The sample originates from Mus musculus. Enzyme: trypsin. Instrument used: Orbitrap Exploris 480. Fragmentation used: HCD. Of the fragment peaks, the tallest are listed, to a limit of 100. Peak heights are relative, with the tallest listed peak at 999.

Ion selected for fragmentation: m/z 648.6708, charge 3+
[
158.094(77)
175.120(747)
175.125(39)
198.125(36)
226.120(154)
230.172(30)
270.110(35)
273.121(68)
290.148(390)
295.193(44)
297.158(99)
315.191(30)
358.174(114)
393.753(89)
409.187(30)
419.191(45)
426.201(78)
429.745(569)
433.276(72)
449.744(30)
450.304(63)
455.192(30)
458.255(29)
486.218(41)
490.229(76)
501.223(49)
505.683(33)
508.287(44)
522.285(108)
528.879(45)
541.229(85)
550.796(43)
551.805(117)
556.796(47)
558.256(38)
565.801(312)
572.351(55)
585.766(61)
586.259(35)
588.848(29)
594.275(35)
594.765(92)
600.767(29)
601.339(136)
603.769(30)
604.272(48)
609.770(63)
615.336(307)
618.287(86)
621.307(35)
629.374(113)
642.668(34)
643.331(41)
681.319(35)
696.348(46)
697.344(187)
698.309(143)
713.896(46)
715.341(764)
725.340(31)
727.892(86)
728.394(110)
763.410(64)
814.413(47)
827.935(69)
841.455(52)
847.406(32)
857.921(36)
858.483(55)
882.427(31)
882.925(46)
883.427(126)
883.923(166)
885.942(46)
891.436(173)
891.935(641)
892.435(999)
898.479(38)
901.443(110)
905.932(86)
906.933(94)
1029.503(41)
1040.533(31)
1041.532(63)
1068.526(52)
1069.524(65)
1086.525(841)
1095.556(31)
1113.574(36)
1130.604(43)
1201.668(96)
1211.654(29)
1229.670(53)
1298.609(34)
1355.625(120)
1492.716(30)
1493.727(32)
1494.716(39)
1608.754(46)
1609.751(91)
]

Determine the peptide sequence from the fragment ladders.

The precursor has m/z 648.6708 and charge 3+, which gives a neutral mass of 1942.991 Da.

The y-ion series, read from the C-terminus, with a start of 19.018 (water plus a proton):
y1 175.120: +156.102 = R
y2 290.148: +115.028 = D
y3 419.191: +129.043 = E
y4 490.229: +71.038 = A
y5 618.287: +128.058 = Q
y6 715.341: +97.054 = P
y7 814.413: +99.072 = V
y8 901.443: +87.030 = S
y9 1029.503: +128.060 = Q
y10 1086.525: +57.022 = G
y12 1298.609: +212.084 = perhaps D + P (order unknown)
y13 1355.625: +57.016 = G
From the last y ion up to MH+: 588.37 = perhaps Q + R, after taking off the terminal +304.21 (order unknown)

We read the b series from the N-terminus, starting from a proton (1.007):
b1 433.276: +432.269 = Q with the terminal +304.21
b? 858.483: +425.207 = residues left unassigned
b? 1130.604: +272.121 = residues left unassigned
b? 1229.670: +99.066 = V

Joining the ladders at b 433.276 and y 1355.625: 156.10 = R

Together the steps give (+304.21)-QRG[212.084 Da]GQSVPQAEDR, with each open stretch written as its mass.

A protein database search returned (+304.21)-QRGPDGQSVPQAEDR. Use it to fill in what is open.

- PD: calculated 212.080, observed 212.084
Whole peptide: calculated 1942.978 Da, measured 1942.991.

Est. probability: 0.99
Peak assignments:
1086.525  y10
715.341  y6
175.120  y1
429.745  b5++
290.148  y2
565.801  b8++
615.336  b9++
226.120  int(PQ)
698.309  y6-NH3
883.427  y8-H2O
1355.625  y13
358.174  y6++
629.374  b3-NH3
728.394  b11++ iso1
901.443  y8
522.285  b7++
297.158  int(PQA)
1201.668  a9
727.892  b11++
618.287  y5
541.229  int(PQAED)
426.201  int(PQAE)
158.094  y1-NH3
490.229  y4
433.276  b1
827.935  b13++
273.121  y2-NH3
763.410  b12++
858.483  b5
572.351  b2-NH3
1229.670  b9
841.455  b5-NH3
556.796  b8-H2O++
814.413  y7
419.191  y3
295.193  b2++
1130.604  b8
1029.503  y9
1494.716  y14-NH3
898.479  b6-NH3
198.125  int(PQ-CO)
1113.574  b8-NH3
270.110  int(GPD)
642.668  precursor-H2O+++
1298.609  y12
1493.727  y14-H2O
315.191  b3-NH3++
449.744  b6-NH3++
458.255  b6++
1211.654  b9-H2O